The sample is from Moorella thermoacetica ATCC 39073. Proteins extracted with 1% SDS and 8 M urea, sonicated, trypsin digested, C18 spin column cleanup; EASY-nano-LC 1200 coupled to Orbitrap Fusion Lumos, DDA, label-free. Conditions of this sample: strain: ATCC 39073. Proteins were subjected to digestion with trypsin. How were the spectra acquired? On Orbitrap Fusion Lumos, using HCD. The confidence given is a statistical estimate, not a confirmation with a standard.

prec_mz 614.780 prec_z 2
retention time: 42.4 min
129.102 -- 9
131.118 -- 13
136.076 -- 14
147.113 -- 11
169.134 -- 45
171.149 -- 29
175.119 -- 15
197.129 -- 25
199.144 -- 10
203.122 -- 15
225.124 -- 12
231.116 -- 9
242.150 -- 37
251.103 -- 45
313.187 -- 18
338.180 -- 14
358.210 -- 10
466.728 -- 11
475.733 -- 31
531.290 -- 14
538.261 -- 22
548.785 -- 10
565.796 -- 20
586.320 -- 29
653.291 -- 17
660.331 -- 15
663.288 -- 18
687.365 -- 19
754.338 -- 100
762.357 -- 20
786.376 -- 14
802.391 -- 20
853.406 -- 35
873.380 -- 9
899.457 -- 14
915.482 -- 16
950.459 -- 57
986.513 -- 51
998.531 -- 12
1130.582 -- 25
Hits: {"DYPVTDAEYR": "99%"}
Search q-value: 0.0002; Order not fixed by the main ion series: D1-Y2, A7-E8
Annotated peaks:
175.119  y1
338.180  y2
538.261  y4
653.291  y5
754.338  y6
853.406  y7
950.459  y8
475.733  y8(2+)
466.728  y8-H2O(2+)
251.103  a2
169.134  internal PV-CO
197.129  internal PV
136.076  imm. Y
Probable co-eluting peptide: IQALDTPDNLK/2 at m/z 614.33, with y1 147.113, b2 242.150, b3 313.187, y5 586.320, y6 687.365, y7 802.391, y8 915.482, y9 986.513